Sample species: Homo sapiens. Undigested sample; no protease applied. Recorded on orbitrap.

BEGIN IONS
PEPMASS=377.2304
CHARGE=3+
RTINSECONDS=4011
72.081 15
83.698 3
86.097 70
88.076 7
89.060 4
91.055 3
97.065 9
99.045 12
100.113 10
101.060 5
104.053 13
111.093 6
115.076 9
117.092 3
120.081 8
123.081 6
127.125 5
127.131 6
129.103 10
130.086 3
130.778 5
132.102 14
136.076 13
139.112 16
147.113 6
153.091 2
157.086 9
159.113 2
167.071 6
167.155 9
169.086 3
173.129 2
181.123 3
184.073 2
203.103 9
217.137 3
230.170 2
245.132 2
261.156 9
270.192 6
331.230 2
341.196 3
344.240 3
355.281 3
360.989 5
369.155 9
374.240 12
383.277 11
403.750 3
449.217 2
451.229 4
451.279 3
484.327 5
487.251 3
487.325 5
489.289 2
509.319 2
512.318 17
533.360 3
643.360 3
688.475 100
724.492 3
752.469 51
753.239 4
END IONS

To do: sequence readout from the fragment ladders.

In neutral form, the 3+ precursor at m/z 377.2304 has a mass of 1128.669 Da.

y ladder, read from the C-terminal end, beginning with water plus a proton (19.018):
y1 147.113: +128.095 = K
y2 261.156: +114.043 = N
y3 374.240: +113.084 = L/I
y4 487.325: +113.085 = L/I
Subtracting the last y ion from MH+: 642.35 = a gap, left open

Reading from the N-terminal end, the b series starts at a proton (1.007):
b2 270.192: +269.185 = possibly L/I + R (order not shown)
b3 383.277: +113.085 = L/I
b4 512.318: +129.041 = E
b5 643.360: +131.042 = M

Putting the steps together: [269.185 Da]LEMLLNK. This is not a full sequence. Any L could be I.

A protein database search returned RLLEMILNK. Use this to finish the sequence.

The gap of 269.185 is RL, calculated 269.185.
Its calculated mass is 1128.669 Da, and the precursor gives 1128.669.

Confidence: 0.99
Peak identities: 86.10 -> L/I immonium, 104.05 -> M immonium, 129.10 -> y1-H2O, 130.09 -> y1-NH3, 147.11 -> y1, 261.16 -> y2, 270.19 -> b2, 355.28 -> a3, 374.24 -> y3, 383.28 -> b3, 484.33 -> a4, 487.33 -> y4, 512.32 -> b4, 643.36 -> b5